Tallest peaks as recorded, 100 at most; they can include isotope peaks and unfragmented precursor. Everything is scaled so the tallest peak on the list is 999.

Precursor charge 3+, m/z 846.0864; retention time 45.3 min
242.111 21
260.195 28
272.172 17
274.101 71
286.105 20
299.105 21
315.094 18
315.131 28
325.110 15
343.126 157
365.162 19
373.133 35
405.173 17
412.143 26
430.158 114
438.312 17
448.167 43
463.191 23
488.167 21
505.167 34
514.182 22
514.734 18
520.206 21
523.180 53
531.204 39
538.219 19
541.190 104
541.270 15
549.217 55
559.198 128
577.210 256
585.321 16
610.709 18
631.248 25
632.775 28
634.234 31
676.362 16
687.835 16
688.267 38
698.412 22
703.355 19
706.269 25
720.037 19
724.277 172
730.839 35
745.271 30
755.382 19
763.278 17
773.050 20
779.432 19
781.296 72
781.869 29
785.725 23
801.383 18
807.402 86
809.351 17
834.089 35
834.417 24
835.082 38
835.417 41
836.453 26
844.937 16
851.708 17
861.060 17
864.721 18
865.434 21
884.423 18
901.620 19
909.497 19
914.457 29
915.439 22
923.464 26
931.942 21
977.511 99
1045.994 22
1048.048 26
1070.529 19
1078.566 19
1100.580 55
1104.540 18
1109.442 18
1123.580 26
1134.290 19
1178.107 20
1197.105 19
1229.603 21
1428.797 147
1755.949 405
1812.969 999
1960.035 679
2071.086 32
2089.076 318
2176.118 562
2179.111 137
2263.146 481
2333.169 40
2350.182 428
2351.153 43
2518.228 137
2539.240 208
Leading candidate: DASSSEFGPTERPVVGIMTEWIK - confident
Mods: none
Elemental formula: C112H174N28O37S
Calculated monoisotopic mass: 2535.2315 Da
Error: +2.3 ppm
Backbone bonds with an ion: 16 of 22
Source protein: CTP synthase (pyrG, B8GW64)
Location: 407-429
Labelled peaks:
260.195 y2
274.101 b3
343.126 b4-H2O
430.158 b5-H2O
448.167 b5
549.217 a6
559.198 b6-H2O
577.210 b6
632.775 b12^2+
676.362 y5
706.269 b7-H2O
724.277 b7
730.839 b14^2+
763.278 b8-H2O
779.432 y13^2+
781.296 b8
807.402 y6
865.434 b17^2+
977.511 y8
1045.994 b20^2+
1123.580 y20-NH3^2+
1428.797 y12
1755.949 y15
1812.969 y16
1960.035 y17
2071.086 y18-H2O
2089.076 y18
2176.118 y19
2263.146 y20
2333.169 y21-NH3
2350.182 y21

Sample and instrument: The biological material was derived from Caulobacter vibrioides NA1000. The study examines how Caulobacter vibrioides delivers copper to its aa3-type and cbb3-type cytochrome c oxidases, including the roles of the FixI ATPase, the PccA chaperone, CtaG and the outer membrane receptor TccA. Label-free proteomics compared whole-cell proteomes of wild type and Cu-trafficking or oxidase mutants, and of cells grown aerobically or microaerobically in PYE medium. The sample: strain: NA1000; material: whole cells. The proteins were cleaved with trypsin. Instrument | timsTOF Pro.